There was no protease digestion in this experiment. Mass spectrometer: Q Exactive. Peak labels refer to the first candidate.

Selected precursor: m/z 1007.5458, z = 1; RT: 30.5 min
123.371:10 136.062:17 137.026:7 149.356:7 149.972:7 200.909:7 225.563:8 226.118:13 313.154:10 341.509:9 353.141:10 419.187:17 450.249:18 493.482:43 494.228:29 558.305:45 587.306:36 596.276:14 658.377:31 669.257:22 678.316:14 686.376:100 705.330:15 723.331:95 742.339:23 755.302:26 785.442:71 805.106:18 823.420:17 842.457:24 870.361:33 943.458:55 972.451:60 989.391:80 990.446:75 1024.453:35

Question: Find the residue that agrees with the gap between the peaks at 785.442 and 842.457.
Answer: Peak-to-peak difference 57.015; matches glycine (G), residue mass 57.021.

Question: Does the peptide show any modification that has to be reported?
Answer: No, none.

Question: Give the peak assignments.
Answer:
ion	m/z
y5	558.31
y7	823.42
b4	450.25
b5	587.31
b6	686.38
b7	785.44
b8	842.46
a6	658.38

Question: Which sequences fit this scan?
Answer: LAHQHVVGF [0.98]

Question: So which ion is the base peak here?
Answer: m/z 686.376 is assigned as b6, that is, the first 6 residues (LAHQHV), charge 1+.